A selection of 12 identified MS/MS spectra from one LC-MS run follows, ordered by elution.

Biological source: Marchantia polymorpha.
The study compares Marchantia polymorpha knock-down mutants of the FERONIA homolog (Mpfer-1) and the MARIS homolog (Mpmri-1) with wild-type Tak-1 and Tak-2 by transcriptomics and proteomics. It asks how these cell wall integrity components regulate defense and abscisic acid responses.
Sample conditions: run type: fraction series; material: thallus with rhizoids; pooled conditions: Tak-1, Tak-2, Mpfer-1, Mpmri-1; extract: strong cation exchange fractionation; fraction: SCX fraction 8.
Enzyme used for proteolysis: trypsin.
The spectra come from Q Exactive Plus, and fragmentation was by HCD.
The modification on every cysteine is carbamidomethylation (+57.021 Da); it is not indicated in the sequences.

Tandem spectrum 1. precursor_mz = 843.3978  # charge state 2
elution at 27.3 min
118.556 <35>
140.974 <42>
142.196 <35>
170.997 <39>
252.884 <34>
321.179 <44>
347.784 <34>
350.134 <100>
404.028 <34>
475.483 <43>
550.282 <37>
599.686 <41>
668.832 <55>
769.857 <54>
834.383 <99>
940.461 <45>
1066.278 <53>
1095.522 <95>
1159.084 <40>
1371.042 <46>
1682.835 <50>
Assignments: 321.18: y3; 550.28: y5; 1095.52: y10; 668.83: y12++; 769.86: y14++; 350.13: b3; 834.38: prec-H2O++
Call: FSDLQGVDHHQTSSK
Confidence in the match: 90%

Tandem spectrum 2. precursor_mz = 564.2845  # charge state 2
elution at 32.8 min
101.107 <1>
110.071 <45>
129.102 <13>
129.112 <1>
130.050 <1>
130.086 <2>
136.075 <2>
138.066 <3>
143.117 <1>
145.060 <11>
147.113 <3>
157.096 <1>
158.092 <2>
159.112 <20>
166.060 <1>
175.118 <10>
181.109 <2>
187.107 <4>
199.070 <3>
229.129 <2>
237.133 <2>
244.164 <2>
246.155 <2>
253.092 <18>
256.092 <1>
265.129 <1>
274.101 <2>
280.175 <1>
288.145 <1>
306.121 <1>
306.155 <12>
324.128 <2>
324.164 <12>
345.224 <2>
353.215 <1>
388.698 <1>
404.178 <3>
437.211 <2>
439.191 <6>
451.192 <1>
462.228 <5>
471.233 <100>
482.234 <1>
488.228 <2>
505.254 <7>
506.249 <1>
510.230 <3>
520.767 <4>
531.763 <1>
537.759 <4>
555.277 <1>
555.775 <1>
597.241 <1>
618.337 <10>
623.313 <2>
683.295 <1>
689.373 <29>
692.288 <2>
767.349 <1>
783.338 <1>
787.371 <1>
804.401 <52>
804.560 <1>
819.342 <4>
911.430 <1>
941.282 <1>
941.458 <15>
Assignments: 175.12: y1; 246.16: y2; 345.22: y3; 505.25: y4; 618.34: y5; 689.37: y6; 804.40: y7; 941.46: y8; 471.23: y8++; 520.77: y9++; 187.11: b2; 324.16: b3; 439.19: b4; 510.23: b5; 623.31: b6; 783.34: b7; 158.09: y1-NH3; 229.13: y2-NH3; 488.23: y4-NH3; 787.37: y7-NH3; 462.23: y8-H2O++; 306.16: b3-H2O; 159.11: a2; 482.23: a5; 555.28: prec-H2O++; 555.78: prec-NH3++; 237.13: int VH; 253.09: int HD; 324.13: int HDA; 437.21: int HDAL; 110.07: imm(H); 129.11: imm(R)
Call: SVHDALCVAR
Confidence in the match: 99%

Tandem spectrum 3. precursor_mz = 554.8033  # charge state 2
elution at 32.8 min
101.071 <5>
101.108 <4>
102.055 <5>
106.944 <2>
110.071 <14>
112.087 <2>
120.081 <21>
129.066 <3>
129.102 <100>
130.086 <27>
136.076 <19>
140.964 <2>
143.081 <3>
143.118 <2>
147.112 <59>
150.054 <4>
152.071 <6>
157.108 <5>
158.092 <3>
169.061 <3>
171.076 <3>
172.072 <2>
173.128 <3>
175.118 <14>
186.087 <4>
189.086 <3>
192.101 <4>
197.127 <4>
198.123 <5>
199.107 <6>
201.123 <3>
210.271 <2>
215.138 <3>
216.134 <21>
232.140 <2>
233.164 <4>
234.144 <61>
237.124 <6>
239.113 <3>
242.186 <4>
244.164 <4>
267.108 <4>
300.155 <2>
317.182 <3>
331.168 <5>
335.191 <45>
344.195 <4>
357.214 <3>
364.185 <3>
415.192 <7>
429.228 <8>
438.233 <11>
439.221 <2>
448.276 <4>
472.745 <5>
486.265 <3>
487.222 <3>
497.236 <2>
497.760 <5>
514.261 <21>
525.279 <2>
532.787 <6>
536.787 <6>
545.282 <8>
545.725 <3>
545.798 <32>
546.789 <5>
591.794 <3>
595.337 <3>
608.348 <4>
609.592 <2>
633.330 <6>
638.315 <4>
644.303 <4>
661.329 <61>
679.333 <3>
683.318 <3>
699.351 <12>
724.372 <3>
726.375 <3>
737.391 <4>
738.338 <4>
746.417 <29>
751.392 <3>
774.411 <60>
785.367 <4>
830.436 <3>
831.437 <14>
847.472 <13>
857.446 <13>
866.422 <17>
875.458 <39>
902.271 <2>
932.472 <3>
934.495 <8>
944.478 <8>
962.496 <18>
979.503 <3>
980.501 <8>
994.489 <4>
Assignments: 147.11: y1; 234.14: y2; 335.19: y3; 448.28: y4; 415.19: b3; 514.26: b4; 661.33: b5; 331.17: b5++; 774.41: b6; 875.46: b7; 438.23: b7++; 962.50: b8; 129.10: y1-H2O; 130.09: y1-NH3; 216.13: y2-H2O; 317.18: y3-H2O; 497.24: b4-NH3; 644.30: b5-NH3; 857.45: b7-H2O; 429.23: b7-H2O++; 944.48: b8-H2O; 472.75: b8-H2O++; 486.27: a4; 633.33: a5; 746.42: a6; 934.50: a8; 545.80: prec-H2O++; 171.08: int TS-H2O; 189.09: int TS; 197.13: int IT-H2O; 215.14: int IT; 101.11: imm(K); 102.06: imm(E); 112.09: imm(R-NH3); 120.08: imm(F)
Call: REEVFITSK
Confidence in the match: 99%
Likely interfering peptide: LKDIAQYEK [z=2] - 242.19: b2; 357.21: b3; 638.32: y5; 751.39: y6; 866.42: y7

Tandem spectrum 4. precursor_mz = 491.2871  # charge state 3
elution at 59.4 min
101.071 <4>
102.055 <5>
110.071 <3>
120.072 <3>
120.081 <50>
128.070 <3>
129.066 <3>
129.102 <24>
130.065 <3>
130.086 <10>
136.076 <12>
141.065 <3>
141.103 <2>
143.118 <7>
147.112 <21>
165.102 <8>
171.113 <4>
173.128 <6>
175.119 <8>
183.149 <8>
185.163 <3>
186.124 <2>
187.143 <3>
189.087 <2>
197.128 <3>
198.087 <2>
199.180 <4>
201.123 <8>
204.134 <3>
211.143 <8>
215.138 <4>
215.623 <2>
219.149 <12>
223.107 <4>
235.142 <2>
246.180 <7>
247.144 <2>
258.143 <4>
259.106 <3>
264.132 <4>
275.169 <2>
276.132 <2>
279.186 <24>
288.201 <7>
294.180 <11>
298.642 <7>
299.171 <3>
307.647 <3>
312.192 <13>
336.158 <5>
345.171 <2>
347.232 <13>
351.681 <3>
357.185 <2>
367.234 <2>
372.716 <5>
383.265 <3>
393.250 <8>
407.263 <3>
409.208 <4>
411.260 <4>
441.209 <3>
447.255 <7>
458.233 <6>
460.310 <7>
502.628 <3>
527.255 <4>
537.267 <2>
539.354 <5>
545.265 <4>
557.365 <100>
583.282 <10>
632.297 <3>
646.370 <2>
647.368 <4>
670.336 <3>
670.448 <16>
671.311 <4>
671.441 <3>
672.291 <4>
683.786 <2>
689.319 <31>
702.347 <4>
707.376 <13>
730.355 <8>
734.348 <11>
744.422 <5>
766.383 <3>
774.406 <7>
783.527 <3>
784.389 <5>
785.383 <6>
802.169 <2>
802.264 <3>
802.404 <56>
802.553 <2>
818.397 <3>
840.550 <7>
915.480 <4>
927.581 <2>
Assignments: 147.11: y1; 246.18: y2; 347.23: y3; 460.31: y4; 557.37: y5; 279.19: y5++; 670.45: y6; 783.53: y7; 840.55: y8; 927.58: y9; 186.12: b2; 458.23: b5; 545.27: b6; 632.30: b7; 689.32: b8; 802.40: b9; 915.48: b10; 129.10: y1-H2O; 130.09: y1-NH3; 539.35: y5-H2O; 383.27: y7-H2O++; 441.21: b5-NH3; 527.26: b6-H2O; 264.13: b6-H2O++; 307.65: b7-H2O++; 671.31: b8-H2O; 672.29: b8-NH3; 336.16: b8-H2O++; 784.39: b9-H2O; 785.38: b9-NH3; 774.41: a9; 143.12: int GL-CO; 171.11: int GL; 173.13: int TV-CO; 183.15: int IP-CO; 187.14: int LT-CO; 197.13: int LT-H2O; 201.12: int TV; 211.14: int IP; 215.14: int LT; 258.14: int SGL; 294.18: int PLT-H2O; 312.19: int PLT; 411.26: int PLTV; 101.07: imm(Q)
Call: KGGSQSSGLIPLTVK
Confidence in the match: 99%
Likely interfering peptide: AERPEFPSLTAAGK [z=3] - 204.13: y2; 275.17: y3; 357.19: b3; 447.26: y5; 583.28: b5; 647.37: y7; 744.42: y8

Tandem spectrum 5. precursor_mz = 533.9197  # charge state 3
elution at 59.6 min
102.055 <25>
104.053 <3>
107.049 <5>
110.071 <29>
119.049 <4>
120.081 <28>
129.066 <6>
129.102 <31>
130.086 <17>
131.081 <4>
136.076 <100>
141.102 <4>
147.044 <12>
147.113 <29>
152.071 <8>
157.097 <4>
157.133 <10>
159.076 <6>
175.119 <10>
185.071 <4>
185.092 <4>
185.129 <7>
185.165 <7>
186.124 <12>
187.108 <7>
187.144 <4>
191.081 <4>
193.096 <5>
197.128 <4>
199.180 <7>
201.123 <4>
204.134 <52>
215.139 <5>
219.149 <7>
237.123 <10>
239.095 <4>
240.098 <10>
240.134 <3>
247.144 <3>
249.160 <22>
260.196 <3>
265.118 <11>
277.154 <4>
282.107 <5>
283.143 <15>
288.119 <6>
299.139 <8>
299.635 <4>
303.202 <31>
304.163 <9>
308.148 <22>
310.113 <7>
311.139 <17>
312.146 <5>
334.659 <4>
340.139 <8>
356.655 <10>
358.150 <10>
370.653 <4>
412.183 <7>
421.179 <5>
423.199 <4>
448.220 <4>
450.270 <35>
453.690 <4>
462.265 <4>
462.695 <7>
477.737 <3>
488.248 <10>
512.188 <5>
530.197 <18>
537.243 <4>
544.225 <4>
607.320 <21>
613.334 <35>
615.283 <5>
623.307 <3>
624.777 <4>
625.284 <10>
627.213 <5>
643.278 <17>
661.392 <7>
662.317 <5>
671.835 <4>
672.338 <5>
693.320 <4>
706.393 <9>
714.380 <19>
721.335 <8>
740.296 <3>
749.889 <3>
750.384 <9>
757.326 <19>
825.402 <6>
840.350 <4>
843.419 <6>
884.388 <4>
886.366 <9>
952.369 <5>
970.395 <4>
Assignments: 147.11: y1; 204.13: y2; 303.20: y3; 450.27: y4; 613.33: y5; 714.38: y6; 843.42: y7; 358.15: b3; 530.20: b5; 643.28: b6; 757.33: b7; 886.37: b8; 129.10: y1-H2O; 130.09: y1-NH3; 186.12: y2-H2O; 187.11: y2-NH3; 340.14: b3-H2O; 512.19: b5-H2O; 740.30: b7-NH3; 370.65: b7-NH3++; 970.40: b9-NH3; 193.10: a2; 615.28: a6; 157.10: int VG; 219.15: int FV-CO; 237.12: int TY-CO; 247.14: int FV; 265.12: int TY; 283.14: int YF-CO; 304.16: int FVG; 310.11: int HGD; 311.14: int YF; 412.18: int TYF; 423.20: int HGDL; 102.06: imm(E); 110.07: imm(H); 120.08: imm(F); 136.08: imm(Y)
Call: GYHGDLNETYFVGK
Confidence in the match: 99%

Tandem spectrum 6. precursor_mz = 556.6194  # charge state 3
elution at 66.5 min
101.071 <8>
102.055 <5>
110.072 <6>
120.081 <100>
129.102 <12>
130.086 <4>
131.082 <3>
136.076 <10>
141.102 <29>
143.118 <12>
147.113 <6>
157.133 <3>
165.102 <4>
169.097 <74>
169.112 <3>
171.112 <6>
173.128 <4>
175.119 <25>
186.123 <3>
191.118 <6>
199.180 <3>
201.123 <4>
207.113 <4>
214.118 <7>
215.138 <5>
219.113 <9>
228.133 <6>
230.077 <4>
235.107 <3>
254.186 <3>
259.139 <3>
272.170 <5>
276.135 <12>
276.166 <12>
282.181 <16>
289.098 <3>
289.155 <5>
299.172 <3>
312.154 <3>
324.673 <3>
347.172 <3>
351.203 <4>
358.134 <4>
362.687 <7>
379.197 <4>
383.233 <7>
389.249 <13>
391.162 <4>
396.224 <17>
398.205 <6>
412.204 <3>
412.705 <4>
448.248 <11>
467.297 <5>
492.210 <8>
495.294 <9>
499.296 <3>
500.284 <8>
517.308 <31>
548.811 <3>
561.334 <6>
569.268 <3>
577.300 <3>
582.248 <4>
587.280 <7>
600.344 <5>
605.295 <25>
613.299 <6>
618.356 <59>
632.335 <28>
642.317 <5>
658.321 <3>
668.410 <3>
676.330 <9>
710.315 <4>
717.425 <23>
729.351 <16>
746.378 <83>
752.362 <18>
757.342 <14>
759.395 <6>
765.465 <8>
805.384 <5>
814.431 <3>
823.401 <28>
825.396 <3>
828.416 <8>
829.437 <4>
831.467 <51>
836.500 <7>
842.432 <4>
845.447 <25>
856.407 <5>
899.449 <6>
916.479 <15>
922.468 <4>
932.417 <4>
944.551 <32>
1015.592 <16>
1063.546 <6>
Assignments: 175.12: y1; 276.17: y2; 389.25: y3; 517.31: y4; 632.34: y5; 746.38: y6; 845.45: y7; 916.48: y8; 1063.55: y9; 276.14: b2; 391.16: b3; 492.21: b4; 605.30: b5; 752.36: b6; 823.40: b7; 412.20: b7++; 922.47: b8; 259.14: y2-NH3; 186.12: y3-H2O++; 499.30: y4-H2O; 500.28: y4-NH3; 729.35: y6-NH3; 828.42: y7-NH3; 899.45: y8-NH3; 587.28: b5-H2O; 805.38: b7-H2O; 577.30: a5; 143.12: int AV-CO; 171.11: int AV; 191.12: int FA-CO; 214.12: int VN; 215.14: int TI; 219.11: int FA; 230.08: int ND; 358.13: int NDQ; 101.07: imm(Q); 120.08: imm(F)
Call: M[+15.9949]KDTIFAVNDQLTR
Confidence in the match: 99%

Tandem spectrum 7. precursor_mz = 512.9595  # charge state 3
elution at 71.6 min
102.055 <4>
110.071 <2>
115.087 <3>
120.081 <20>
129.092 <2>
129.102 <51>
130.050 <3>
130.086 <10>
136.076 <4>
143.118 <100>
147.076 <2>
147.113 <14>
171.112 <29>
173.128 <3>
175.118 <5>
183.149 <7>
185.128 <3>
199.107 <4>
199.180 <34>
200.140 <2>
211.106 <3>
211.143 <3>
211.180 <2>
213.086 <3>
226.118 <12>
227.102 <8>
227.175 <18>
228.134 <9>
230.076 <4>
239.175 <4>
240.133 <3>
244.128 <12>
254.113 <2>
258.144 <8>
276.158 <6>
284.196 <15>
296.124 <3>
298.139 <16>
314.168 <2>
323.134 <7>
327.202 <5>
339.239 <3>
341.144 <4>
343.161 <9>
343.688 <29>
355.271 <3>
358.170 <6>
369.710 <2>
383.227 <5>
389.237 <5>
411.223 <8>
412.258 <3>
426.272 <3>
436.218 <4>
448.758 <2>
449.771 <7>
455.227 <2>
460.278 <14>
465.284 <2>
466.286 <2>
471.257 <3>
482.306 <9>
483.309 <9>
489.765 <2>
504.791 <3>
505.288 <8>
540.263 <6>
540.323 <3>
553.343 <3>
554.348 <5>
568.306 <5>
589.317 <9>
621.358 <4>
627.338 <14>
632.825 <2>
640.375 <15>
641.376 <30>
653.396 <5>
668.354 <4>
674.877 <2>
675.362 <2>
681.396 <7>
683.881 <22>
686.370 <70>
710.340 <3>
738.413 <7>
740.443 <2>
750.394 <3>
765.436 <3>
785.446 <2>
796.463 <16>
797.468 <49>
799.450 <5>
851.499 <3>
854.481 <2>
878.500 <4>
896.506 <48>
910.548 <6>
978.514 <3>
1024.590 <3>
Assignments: 147.11: y1; 276.16: y2; 389.24: y3; 460.28: y4; 589.32: y5; 686.37: y6; 343.69: y6++; 799.45: y7; 896.51: y8; 448.76: y8++; 627.34: y11++; 683.88: y12++; 171.11: b2; 284.20: b3; 738.41: b7; 369.71: b7++; 851.50: b8; 129.10: y1-H2O; 130.09: y1-NH3; 258.14: y2-H2O; 668.35: y6-H2O; 878.50: y8-H2O; 674.88: y12-H2O++; 675.36: y12-NH3++; 143.12: a2; 183.15: int PI-CO; 185.13: int AL; 199.11: int PE-CO; 200.14: int LN-CO; 211.14: int PI; 227.10: int PE; 228.13: int LN; 230.08: int ND; 244.13: int DK; 298.14: int PEA; 314.17: int EAL; 339.24: int KPI; 343.16: int LND; 358.17: int NDK; 411.22: int IPEA; 471.26: int LNDK; 540.26: int PEALE; 621.36: int PIPEAL; 102.06: imm(E)
Call: GLLNDKPIPEALEK
Confidence in the match: 99%
Likely interfering peptide: ILGVSAPPIR [z=2] - 175.12: y1; 227.18: b2; 482.31: y4; 553.34: y5; 640.38: y6; 796.46: y8

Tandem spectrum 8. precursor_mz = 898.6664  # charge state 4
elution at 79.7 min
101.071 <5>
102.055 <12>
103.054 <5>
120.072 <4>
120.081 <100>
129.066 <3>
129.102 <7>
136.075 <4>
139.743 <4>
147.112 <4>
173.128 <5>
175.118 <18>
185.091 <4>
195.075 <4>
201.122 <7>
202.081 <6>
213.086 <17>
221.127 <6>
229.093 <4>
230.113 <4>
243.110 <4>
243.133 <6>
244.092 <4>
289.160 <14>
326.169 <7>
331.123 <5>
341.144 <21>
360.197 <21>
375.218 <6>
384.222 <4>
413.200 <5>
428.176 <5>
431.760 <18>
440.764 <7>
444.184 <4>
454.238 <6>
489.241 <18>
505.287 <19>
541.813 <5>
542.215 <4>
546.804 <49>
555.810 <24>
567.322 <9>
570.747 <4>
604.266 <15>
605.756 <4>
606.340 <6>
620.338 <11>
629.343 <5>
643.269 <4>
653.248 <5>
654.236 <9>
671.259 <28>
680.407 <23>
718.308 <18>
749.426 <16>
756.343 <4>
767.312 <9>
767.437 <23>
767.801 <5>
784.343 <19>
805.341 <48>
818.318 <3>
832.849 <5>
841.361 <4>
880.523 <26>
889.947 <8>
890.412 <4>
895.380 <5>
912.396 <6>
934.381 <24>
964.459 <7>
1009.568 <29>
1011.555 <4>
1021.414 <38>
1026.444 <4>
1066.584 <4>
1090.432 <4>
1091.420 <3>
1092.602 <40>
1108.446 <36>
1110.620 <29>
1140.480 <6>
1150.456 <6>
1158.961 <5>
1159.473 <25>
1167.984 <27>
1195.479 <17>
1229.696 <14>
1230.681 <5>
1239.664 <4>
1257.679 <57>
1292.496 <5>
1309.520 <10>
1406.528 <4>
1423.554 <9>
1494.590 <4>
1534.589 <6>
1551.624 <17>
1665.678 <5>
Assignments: 175.12: y1; 289.16: y2; 360.20: y3; 489.24: y4; 604.27: y5; 718.31: y6; 805.34: y7; 934.38: y8; 1021.41: y9; 1108.45: y10; 1195.48: y11; 1309.52: y12; 1423.55: y13; 1494.59: y14; 1551.62: y15; 832.85: y16++; 1167.98: y22++; 454.24: b4; 567.32: b5; 680.41: b6; 767.44: b7; 384.22: b7++; 880.52: b8; 440.76: b8++; 1009.57: b9; 505.29: b9++; 1110.62: b10; 555.81: b10++; 1257.68: b11; 629.34: b11++; 1090.43: y10-H2O; 1091.42: y10-NH3; 1292.50: y12-NH3; 1406.53: y13-NH3; 1534.59: y15-NH3; 767.31: y15-H2O++; 767.80: y15-NH3++; 1159.47: y22-NH3++; 749.43: b7-H2O; 375.22: b7-H2O++; 431.76: b8-H2O++; 1092.60: b10-H2O; 546.80: b10-H2O++; 1239.66: b11-H2O; 620.34: b11-H2O++; 129.07: int GA; 173.13: int LS-CO; 185.09: int PD-CO; 201.12: int LS; 202.08: int SN; 213.09: int PD; 229.09: int NN; 243.11: int GAN; 243.13: int EI; 244.09: int DQ; 331.12: int DQS; 341.14: int PDQ; 428.18: int PDQS; 542.22: int PDQSN; 671.26: int PDQSNE; 101.07: imm(Q); 102.06: imm(E); 120.08: imm(F)
Call: RPAEILSLETFPDQSNEIGANNSSSESNDEANR
Confidence in the match: 99%

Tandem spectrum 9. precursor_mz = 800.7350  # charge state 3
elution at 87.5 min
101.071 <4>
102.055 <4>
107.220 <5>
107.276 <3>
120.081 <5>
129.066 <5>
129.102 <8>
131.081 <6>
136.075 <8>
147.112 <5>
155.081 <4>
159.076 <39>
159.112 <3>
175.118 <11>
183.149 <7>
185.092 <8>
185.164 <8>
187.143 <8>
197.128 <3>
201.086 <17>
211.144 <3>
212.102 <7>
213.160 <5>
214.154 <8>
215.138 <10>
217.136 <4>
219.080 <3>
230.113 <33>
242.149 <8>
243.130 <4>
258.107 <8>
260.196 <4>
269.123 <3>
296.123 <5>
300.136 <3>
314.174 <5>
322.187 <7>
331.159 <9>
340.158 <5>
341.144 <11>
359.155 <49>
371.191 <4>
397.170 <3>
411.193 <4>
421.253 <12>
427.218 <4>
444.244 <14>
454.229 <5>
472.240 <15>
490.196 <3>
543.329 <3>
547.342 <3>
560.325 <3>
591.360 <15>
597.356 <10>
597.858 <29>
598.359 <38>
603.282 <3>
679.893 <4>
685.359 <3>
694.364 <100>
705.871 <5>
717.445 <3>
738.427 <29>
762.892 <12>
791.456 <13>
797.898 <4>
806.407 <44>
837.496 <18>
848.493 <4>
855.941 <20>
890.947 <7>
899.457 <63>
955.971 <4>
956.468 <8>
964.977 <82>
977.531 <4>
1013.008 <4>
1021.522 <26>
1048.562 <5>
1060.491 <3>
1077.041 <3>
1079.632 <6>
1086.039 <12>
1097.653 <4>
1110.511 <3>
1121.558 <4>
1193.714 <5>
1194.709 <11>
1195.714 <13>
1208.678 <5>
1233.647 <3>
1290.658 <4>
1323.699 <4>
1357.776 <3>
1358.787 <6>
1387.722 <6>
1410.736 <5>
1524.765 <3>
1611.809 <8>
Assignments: 175.12: y1; 322.19: y2; 421.25: y3; 591.36: y5; 738.43: y6; 837.50: y7; 1079.63: y9; 1208.68: y10; 1323.70: y11; 1410.74: y12; 705.87: y12++; 1524.77: y13; 762.89: y13++; 1611.81: y14; 806.41: y14++; 855.94: y15++; 899.46: y16++; 964.98: y17++; 1021.52: y18++; 1086.04: y19++; 1121.56: y20++; 159.08: b2; 230.11: b3; 359.16: b4; 472.24: b5; 603.28: b6; 797.90: y14-NH3++; 890.95: y16-NH3++; 955.97: y17-H2O++; 956.47: y17-NH3++; 1013.01: y18-NH3++; 1077.04: y19-H2O++; 212.10: b3-H2O; 341.14: b4-H2O; 454.23: b5-H2O; 131.08: a2; 331.16: a4; 444.24: a5; 101.07: int GA-CO; 129.07: int GA; 201.09: int AE; 219.08: int MS; 258.11: int GAE; 371.19: int GAEI; 102.06: imm(E); 120.08: imm(F)
Call: TGAEIMSVSNSDENKVFGIVFR
Confidence in the match: 99%
Likely interfering peptide: LVPGGGAAEMAVSSILK [z=2] - 147.11: y1; 213.16: b2; 260.20: y2; 547.34: y5; 717.45: y7; 848.49: y8; 977.53: y9; 1048.56: y10; 1233.65: y13; 1387.72: y15

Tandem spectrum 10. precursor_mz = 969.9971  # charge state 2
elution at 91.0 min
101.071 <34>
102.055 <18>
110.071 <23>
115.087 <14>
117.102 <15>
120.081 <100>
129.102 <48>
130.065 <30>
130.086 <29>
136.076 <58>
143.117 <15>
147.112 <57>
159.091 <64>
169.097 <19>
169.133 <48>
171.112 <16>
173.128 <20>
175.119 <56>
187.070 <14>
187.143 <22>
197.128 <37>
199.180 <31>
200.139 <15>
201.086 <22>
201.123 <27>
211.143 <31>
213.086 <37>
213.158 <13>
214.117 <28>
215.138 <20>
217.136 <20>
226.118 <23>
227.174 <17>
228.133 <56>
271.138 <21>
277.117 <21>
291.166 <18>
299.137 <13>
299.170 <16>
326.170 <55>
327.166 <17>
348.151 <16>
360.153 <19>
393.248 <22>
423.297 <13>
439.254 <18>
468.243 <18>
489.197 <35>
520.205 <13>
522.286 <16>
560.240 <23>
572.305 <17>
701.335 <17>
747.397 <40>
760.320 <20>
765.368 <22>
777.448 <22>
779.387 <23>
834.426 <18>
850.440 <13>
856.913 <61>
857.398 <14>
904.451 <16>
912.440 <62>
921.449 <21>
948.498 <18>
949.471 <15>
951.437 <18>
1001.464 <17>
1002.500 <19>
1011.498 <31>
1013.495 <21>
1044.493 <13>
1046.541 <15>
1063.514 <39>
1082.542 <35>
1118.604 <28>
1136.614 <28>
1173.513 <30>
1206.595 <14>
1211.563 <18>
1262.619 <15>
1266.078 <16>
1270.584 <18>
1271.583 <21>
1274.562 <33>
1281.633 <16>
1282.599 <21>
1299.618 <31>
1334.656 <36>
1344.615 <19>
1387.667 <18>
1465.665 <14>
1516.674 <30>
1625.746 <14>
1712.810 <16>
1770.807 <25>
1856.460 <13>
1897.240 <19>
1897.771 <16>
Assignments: 147.11: y1; 779.39: y7; 850.44: y8; 1013.50: y9; 1173.51: y10; 1274.56: y11; 1387.67: y12; 1516.67: y13; 1712.81: y15; 856.91: y15++; 227.17: b2; 423.30: b4; 129.10: y1-H2O; 130.09: y1-NH3; 904.45: y16-H2O++; 199.18: a2; 102.06: imm(E); 136.08: imm(Y)
Call: LLPVELTCYASTAEMLK
Confidence in the match: 99%

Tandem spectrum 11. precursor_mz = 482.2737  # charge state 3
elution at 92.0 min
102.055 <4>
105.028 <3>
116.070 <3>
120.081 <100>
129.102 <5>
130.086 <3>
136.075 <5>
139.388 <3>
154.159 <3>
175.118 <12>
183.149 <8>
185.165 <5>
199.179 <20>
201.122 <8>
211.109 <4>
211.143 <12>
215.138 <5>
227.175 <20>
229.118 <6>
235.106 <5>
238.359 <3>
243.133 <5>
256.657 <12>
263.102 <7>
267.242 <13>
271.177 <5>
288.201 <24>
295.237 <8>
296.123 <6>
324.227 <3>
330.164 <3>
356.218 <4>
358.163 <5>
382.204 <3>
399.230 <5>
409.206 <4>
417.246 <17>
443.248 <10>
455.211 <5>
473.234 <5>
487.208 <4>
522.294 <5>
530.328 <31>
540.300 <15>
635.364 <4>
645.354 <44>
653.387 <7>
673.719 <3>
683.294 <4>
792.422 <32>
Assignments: 175.12: y1; 288.20: y2; 417.25: y3; 530.33: y4; 645.35: y5; 792.42: y6; 227.18: b2; 356.22: b3; 443.25: b4; 540.30: b5; 653.39: b6; 271.18: y2-NH3; 399.23: y3-H2O; 522.29: b5-H2O; 199.18: a2; 183.15: int PL-CO; 201.12: int DL-CO; 211.14: int PL; 215.14: int IE-CO; 229.12: int DL; 235.11: int FD-CO; 243.13: int IE; 263.10: int FD; 330.16: int IES; 358.16: int DLE; 102.06: imm(E); 120.08: imm(F)
Call: LIESPLFDLEIR
Confidence in the match: 99%

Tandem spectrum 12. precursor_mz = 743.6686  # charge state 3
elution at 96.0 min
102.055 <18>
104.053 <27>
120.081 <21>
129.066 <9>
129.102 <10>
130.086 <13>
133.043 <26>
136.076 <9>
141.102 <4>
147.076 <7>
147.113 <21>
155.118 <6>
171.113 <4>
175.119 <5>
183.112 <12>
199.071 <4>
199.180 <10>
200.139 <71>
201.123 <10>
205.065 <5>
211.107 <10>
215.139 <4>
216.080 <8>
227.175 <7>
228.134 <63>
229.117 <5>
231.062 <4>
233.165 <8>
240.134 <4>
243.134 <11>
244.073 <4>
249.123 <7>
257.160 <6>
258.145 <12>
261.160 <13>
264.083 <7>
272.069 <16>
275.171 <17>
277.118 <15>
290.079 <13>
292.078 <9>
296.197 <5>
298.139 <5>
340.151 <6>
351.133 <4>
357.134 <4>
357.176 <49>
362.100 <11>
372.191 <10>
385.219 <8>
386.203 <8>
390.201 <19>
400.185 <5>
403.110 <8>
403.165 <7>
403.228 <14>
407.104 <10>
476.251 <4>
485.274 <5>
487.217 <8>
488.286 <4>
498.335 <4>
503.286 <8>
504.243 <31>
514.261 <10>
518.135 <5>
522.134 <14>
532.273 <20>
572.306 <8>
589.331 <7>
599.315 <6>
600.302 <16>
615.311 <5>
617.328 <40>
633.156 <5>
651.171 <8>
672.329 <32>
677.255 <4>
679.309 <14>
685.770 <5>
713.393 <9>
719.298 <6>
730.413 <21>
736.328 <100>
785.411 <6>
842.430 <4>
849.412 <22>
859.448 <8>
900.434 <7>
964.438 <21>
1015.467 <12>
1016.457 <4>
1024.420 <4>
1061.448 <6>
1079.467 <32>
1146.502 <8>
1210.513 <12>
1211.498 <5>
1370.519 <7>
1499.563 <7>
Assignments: 147.11: y1; 275.17: y2; 403.23: y3; 532.27: y4; 679.31: y5; 340.15: y5++; 736.33: y6; 849.41: y7; 964.44: y8; 1079.47: y9; 1210.51: y10; 1370.52: y11; 685.77: y11++; 1499.56: y12; 228.13: b2; 357.18: b3; 504.24: b4; 617.33: b5; 730.41: b6; 859.45: b7; 129.10: y1-H2O; 130.09: y1-NH3; 257.16: y2-H2O; 258.15: y2-NH3; 385.22: y3-H2O; 386.20: y3-NH3; 514.26: y4-H2O; 615.31: y5-CH4SO; 672.33: y6-CH4SO; 719.30: y6-NH3; 785.41: y7-CH4SO; 1015.47: y9-CH4SO; 1061.45: y9-H2O; 1146.50: y10-CH4SO; 677.26: y11-NH3++; 211.11: b2-NH3; 487.22: b4-NH3; 599.32: b5-H2O; 600.30: b5-NH3; 713.39: b6-NH3; 842.43: b7-NH3; 200.14: a2; 476.25: a4; 589.33: a5; 171.11: int LG; 199.18: int LI-CO; 201.12: int DL-CO; 205.07: int GM[+15.9949]; 215.14: int LE-CO; 227.18: int LI; 229.12: int DL; 231.06: int DD; 233.17: int FL-CO; 243.13: int LE; 249.12: int EF-CO; 261.16: int FL; 264.08: int CM-CO; 272.07: int EC-H2O; 277.12: int EF; 290.08: int EC; 292.08: int CM; 362.10: int MDD; 372.19: int LEF-H2O; 390.20: int LEF; 403.17: int IEC; 407.10: int CMD; 503.29: int LEFL; 522.13: int CMDD; 102.06: imm(E); 104.05: imm(M); 120.08: imm(F); 133.04: imm(C(cam))
Call: NLEFLIECMDDLGM[+15.9949]EQQK
Confidence in the match: 99%